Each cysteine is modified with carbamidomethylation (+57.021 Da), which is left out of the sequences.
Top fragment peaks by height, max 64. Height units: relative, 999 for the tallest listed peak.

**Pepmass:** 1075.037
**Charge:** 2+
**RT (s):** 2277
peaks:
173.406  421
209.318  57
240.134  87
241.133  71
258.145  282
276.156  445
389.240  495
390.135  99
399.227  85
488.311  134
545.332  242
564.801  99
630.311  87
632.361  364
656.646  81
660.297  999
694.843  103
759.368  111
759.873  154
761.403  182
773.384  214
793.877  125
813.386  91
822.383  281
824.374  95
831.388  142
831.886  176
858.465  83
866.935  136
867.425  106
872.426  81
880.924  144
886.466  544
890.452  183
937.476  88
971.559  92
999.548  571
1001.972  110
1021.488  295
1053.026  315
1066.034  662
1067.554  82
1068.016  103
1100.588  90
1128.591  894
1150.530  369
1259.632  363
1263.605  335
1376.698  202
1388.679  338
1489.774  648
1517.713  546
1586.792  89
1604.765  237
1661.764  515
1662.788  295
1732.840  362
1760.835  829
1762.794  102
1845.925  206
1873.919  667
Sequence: TREGTDLLLEMEESGVIEK
Match confidence: 0.99
Theoretical neutral mass: 2148.0620 Da
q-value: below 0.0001
Observed mass: 2148.059 Da
Order not shown by the fragments: T1-D6
Annotated peaks: 241.133 is b(2)-NH3 | 258.145 is y(2)-H2O | 276.156 is y(2) | 389.240 is y(3) | 390.135 is internal EME | 399.227 is internal GVIE | 488.311 is y(4) | 545.332 is y(5) | 564.801 is b(10)(2+) | 630.311 is b(11)(2+) | 632.361 is y(6) | 660.297 is b(6) | 694.843 is b(12)(2+) | 759.368 is b(13)(2+) | 759.873 is b(13)(2+) 13C | 761.403 is y(7) | 773.384 is b(7) | 793.877 is b(14)-H2O(2+) | 822.383 is b(15)-H2O(2+) | 831.388 is b(15)(2+) | 831.886 is b(15)(2+) 13C | 858.465 is a(8) | 872.426 is y(8)-H2O | 880.924 is b(16)(2+) | 886.466 is b(8) | 890.452 is y(8) | 937.476 is b(17)(2+) | 971.559 is a(9) | 999.548 is b(9) | 1001.972 is b(18)(2+) | 1021.488 is y(9) | 1066.034 is parent-H2O(2+) | 1100.588 is a(10) | 1128.591 is b(10) | 1150.530 is y(10) | 1259.632 is b(11) | 1263.605 is y(11) | 1376.698 is y(12) | 1388.679 is b(12) | 1489.774 is y(13) | 1517.713 is b(13) | 1586.792 is y(14)-H2O | 1604.765 is b(14) | 1661.764 is b(15) | 1732.840 is a(16) | 1760.835 is b(16) | 1845.925 is a(17) | 1873.919 is b(17)

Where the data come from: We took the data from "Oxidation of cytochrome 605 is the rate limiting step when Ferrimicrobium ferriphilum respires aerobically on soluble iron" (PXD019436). The material is from Ferrimicrobium acidiphilum DSM 19497. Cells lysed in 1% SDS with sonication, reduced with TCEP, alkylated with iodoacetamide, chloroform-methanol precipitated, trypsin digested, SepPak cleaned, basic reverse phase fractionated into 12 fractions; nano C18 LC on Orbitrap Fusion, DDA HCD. Experimental condition: strain: DSM 19497; material: cells. The protease here was trypsin. Precursors were fragmented using HCD; instrument: Orbitrap Fusion.